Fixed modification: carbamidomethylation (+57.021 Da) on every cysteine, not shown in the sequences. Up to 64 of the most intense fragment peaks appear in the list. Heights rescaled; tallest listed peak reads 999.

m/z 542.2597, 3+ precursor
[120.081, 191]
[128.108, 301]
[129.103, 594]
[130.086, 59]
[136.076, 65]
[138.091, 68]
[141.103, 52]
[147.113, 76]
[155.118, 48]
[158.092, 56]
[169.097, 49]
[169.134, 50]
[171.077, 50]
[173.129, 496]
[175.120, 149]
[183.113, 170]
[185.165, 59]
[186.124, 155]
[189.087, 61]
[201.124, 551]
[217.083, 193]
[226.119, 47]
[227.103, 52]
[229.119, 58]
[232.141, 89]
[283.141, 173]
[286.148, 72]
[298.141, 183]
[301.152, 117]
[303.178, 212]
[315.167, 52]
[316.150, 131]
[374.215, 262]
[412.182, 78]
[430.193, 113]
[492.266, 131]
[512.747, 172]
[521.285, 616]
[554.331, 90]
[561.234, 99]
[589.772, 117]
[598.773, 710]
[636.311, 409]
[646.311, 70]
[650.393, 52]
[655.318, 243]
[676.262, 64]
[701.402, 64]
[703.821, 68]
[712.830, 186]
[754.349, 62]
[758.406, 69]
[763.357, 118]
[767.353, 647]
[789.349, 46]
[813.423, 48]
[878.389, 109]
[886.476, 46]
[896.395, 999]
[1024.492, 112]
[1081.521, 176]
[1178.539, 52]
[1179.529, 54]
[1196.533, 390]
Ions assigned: y(1) +R 175.120, y(2) +G 232.141, y(3) +A 303.178, y(4) +A 374.215, y(5) +F 521.285, y(6) +D 636.311, y(7) +M 767.353, y(8) +E 896.395, y(9) +K 1024.492, y(9)(2+) 512.747, y(10) +G 1081.521, y(11) +D 1196.533, y(11)(2+) 598.773, y(12)(2+) +L 655.318, y(13)(2+) +D 712.830, y(14)(2+) +T 763.357, b(2) +VT 201.124, b(3) +D 316.150, y(1)-NH3 158.092, y(3)-NH3 286.148, y(8)-H2O 878.389, y(11)-H2O 1178.539, y(11)-H2O(2+) 589.772, y(12)-H2O(2+) 646.311, y(13)-H2O(2+) 703.821, y(14)-H2O(2+) 754.349, b(2)-H2O 183.113, b(3)-H2O 298.141, a(2) 173.129, int. GK 186.124, int. TD-CO 189.087, int. TD 217.083, int. DL 229.119, int. DGK 301.152, int. GKE 315.167, int. DGKE 430.193, imm F 120.081
Candidates, best first:
* VTDLDGKEMDFAAGR (secure)
Chemical formula: C68H109N19O25S
Calculated monoisotopic mass: 1623.7563 Da
Precursor mass error: +0.6 ppm
Matched intensity: 77%
Backbone bonds with an ion: 14 of 14
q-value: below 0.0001
Source protein: 3'(2'),5'-bisphosphate nucleotidase (FUG_LOCUS425975, A0A2H3HLV9)
Location: 305-319
Observed mass: 1623.757 Da

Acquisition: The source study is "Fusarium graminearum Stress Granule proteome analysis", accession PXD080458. Organism: Fusarium graminearum. The sample: extract: stress granule-enriched fraction. Proteolytic enzyme: trypsin. Measured on Q Exactive.